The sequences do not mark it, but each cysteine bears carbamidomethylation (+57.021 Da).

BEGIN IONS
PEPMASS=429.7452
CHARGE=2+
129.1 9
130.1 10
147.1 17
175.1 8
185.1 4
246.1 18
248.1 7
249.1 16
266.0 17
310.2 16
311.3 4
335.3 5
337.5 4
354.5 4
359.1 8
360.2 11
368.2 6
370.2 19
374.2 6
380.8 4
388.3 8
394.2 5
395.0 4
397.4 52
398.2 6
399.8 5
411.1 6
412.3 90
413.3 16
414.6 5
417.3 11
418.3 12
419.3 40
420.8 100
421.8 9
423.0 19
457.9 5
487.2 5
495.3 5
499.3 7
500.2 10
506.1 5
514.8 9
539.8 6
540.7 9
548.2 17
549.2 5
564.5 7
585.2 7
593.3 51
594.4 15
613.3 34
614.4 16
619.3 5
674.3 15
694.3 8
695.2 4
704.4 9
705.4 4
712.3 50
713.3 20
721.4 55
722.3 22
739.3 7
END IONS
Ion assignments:
147.1 → y1
246.1 → y2
359.1 → y3
593.3 → y5
721.4 → y6
266.0 → b2
500.2 → b4
613.3 → b5
712.3 → b6
129.1 → y1-H2O
130.1 → y1-NH3
704.4 → y6-NH3
248.1 → b2-H2O
249.1 → b2-NH3
694.3 → b6-H2O
585.2 → a5
420.8 → precursor-H2O^2+
594.4 → y5 iso1
614.4 → b5 iso1
695.2 → b6-H2O iso1
705.4 → y6-NH3 iso1
713.3 → b6 iso1
722.3 → y6 iso1
Candidate: HQSFIVK (0.99)
PTMs: none | Chemical formula: C40H63N11O10 | Bonds covered: 5 of 6 | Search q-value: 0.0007 | Protein match: Uncharacterized protein (CHLRE_08g360900v5, A8J493) | Position in protein: 53-59 | Protein's organism: Chlamydomonas reinhardtii | Order not fixed by the main ion series: S3-F4

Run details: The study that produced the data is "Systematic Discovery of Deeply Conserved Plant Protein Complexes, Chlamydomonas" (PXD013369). Organism(s): Chlamydomonas reinhardtii. The sample: run type: fraction series; strain: UTEX 2337 (cell wall-less); material: whole cells; extract: nuclear extract (CelLytic PN kit); method: size exclusion fractionation (BioSep-SEC-s4000), Orbitrap Fusion; fraction: 14. The protein sample was treated with trypsin for digestion. MS2 resolution: low (0.5 m/z tolerance).